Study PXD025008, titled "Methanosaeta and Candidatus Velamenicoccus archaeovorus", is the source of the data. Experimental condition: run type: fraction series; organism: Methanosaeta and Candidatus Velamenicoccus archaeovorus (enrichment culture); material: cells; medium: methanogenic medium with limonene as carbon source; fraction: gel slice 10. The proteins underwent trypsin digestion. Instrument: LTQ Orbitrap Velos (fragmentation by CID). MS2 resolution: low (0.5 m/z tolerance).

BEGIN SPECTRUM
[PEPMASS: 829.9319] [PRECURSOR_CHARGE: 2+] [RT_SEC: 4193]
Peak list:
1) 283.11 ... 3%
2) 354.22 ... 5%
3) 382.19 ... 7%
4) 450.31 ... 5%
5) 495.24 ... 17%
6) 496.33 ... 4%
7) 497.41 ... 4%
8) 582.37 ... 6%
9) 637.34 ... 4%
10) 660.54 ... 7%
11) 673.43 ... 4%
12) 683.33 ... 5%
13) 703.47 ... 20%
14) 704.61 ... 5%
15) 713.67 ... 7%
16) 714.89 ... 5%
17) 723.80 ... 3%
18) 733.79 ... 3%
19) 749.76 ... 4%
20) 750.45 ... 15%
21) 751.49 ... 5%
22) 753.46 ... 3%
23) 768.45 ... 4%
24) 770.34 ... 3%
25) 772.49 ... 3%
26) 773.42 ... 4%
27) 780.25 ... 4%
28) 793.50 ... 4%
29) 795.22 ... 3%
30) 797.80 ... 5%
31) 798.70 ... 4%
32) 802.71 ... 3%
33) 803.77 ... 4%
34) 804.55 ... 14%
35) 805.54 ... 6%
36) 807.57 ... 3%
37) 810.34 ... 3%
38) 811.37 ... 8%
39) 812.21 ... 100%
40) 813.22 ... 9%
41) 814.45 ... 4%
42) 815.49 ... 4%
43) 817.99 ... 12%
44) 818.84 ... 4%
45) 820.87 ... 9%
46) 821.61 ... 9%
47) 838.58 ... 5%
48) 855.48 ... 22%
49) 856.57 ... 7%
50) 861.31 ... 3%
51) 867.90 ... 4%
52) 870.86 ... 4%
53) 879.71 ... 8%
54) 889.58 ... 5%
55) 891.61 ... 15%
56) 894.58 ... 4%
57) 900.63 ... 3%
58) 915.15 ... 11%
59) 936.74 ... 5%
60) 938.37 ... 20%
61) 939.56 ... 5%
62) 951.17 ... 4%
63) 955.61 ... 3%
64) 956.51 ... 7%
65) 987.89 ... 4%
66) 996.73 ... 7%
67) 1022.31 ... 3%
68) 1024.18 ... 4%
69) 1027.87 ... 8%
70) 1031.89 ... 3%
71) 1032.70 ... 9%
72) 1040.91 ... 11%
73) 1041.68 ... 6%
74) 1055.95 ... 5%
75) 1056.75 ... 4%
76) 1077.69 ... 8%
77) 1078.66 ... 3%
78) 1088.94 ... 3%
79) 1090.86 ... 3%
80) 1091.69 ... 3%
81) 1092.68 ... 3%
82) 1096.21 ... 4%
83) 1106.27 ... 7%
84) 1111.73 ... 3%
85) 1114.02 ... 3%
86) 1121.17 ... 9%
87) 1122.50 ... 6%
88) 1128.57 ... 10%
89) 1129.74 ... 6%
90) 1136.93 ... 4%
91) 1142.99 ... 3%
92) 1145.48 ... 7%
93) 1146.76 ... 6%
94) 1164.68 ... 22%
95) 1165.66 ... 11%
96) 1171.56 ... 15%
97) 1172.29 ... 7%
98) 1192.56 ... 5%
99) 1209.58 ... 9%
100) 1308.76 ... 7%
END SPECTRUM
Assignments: 450.31 y4; 703.47 y7; 804.55 y8; 891.61 y9; 1077.69 y10; 1164.68 y11; 283.11 b3; 382.19 b4; 495.24 b5; 582.37 b6; 768.45 b7; 855.48 b8; 956.51 b9; 1209.58 b12; 1308.76 b13; 750.45 b7-H2O; 354.22 a4; 820.87 precursor-H2O++; 496.33 b5 iso1; 704.61 y7 iso1; 805.54 y8 iso1; 856.57 b8 iso1; 1078.66 y10 iso1; 1165.66 y11 iso1
What it could be:
* [Gln->pyro-Glu]-QGNVISWSTPGVVGFK (prob. 99%)
Formula: C77H115N19O22
Monoisotopic mass: 1657.8464 Da
Share of listed intensity explained: 31%
Bonds covered: 9 of 15